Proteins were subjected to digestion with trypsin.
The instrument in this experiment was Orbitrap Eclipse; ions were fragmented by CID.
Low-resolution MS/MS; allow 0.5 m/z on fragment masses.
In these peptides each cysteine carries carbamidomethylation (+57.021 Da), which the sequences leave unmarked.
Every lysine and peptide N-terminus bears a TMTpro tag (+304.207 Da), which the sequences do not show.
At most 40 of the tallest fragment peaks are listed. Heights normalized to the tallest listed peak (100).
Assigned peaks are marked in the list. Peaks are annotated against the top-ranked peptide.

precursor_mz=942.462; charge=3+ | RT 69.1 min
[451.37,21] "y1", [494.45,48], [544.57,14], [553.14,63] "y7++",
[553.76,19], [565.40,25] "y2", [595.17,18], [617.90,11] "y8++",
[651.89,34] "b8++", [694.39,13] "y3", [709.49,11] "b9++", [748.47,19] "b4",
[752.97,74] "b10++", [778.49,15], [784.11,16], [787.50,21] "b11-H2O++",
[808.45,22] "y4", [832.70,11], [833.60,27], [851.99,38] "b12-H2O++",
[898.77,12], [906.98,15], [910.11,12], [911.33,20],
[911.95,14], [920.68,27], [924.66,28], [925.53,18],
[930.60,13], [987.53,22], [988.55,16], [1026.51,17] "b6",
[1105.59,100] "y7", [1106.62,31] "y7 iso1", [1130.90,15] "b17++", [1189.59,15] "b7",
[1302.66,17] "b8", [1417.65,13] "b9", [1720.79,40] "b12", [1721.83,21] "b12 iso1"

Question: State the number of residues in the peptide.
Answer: 19 residues.

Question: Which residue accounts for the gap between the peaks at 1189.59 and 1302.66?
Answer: For a gap of 113.07, the match is leucine or isoleucine (L/I), with residue mass 113.08.

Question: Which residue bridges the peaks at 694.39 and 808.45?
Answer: A difference of 114.06 is observed; it matches asparagine (N), residue mass 114.04.

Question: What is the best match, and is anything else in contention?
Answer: SENIYDYLDSSEPAENENK (confidence 99%)